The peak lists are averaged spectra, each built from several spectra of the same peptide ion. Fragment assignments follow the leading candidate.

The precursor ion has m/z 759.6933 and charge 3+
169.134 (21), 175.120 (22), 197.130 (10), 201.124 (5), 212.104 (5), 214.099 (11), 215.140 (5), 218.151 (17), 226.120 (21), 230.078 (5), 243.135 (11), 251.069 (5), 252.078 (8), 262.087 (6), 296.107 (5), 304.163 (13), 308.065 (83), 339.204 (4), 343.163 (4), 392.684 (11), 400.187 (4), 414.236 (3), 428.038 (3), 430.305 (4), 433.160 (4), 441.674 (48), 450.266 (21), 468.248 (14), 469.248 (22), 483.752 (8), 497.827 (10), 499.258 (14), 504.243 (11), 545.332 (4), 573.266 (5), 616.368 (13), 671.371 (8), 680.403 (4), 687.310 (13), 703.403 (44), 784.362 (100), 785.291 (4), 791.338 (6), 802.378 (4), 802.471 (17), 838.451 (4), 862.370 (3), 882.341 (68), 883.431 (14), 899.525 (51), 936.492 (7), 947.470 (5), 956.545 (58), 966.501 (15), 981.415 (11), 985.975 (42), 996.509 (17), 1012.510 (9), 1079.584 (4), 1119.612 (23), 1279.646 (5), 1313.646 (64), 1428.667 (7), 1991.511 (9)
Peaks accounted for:
y2-NH3	201.124
y2	218.151
y4	430.305
y9(2+)	450.266
y5	545.332
y6	616.368
y7	703.403
y8	802.471
y9	899.525
y10	956.545
b10-NH3	981.415
y11	1119.612
y12	1279.646
Best hit: MSKAGAS[Phospho]LATC[Carbamidomethyl]YGPVSADVIAK
Est. probability: 55%
Not ruled out: MS[Phospho]KAGASLATC[Carbamidomethyl]YGPVSADVIAK 25%; MSKAGASLAT[Phospho]C[Carbamidomethyl]YGPVSADVIAK 10%
From protein: 3-deoxy-D-manno-octulosonate 8-phosphate phosphatase KdsC (kdsC, P0ABZ4); Position in protein: 1-22; Protein's organism: Escherichia coli

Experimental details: In terms of species, the sample is from Escherichia coli. Precursors were fragmented using HCD.